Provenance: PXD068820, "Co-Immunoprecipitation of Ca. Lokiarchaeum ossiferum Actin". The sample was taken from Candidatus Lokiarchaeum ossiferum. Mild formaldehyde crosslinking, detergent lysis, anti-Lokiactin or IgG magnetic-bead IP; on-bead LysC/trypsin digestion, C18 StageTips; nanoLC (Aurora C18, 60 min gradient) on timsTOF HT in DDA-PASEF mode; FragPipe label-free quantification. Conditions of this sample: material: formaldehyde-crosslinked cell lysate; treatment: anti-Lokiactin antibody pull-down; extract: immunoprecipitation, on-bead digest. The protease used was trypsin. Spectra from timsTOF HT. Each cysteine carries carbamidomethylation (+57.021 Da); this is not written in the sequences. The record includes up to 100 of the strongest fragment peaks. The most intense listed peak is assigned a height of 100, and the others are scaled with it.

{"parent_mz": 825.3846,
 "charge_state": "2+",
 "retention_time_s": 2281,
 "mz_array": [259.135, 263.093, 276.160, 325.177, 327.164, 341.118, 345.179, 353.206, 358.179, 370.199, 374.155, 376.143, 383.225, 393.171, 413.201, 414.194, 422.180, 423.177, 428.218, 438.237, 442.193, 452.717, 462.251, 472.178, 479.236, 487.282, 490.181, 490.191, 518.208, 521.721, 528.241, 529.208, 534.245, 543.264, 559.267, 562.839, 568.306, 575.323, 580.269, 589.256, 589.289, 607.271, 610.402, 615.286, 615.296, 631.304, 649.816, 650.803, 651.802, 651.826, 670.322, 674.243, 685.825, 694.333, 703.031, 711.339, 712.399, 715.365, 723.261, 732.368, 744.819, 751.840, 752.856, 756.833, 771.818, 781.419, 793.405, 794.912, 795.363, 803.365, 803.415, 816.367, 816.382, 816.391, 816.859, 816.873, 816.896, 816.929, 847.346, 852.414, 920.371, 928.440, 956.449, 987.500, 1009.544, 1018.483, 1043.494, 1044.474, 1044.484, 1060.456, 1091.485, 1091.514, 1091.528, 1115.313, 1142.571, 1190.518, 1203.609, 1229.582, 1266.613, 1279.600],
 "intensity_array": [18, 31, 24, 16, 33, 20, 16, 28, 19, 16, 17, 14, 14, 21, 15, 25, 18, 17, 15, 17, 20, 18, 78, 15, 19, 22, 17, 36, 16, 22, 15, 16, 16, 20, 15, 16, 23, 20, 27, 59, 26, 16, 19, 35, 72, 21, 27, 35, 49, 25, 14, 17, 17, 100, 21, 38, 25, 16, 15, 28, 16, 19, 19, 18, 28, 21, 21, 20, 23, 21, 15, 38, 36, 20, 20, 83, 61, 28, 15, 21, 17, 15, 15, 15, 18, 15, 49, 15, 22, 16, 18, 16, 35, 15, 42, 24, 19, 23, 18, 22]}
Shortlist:
1) FDGTSVSDEHLWTR 0.99
Elemental formula: C72H104N20O25 | Theoretical neutral mass: 1648.7481 Da | Error: +3.9 ppm | Cleavages seen: 9 of 13 | Stretches of unproven order: G3-T4, D8-E9, W12-R14
Peak labels:
ion	m/z
y3	462.251
y4	575.323
y5	712.399
y7	956.449
y8	1043.494
y9	1142.571
y10	1229.582
y10++	615.296
y12++	694.333
y13++	751.840
b6	607.271
y2-NH3	259.135
y12-NH3++	685.825
b5-H2O	490.191
b6-H2O	589.256
b9-H2O	920.371
b10-H2O++	529.208
precursor-H2O++	816.382
precursor-NH3++	816.873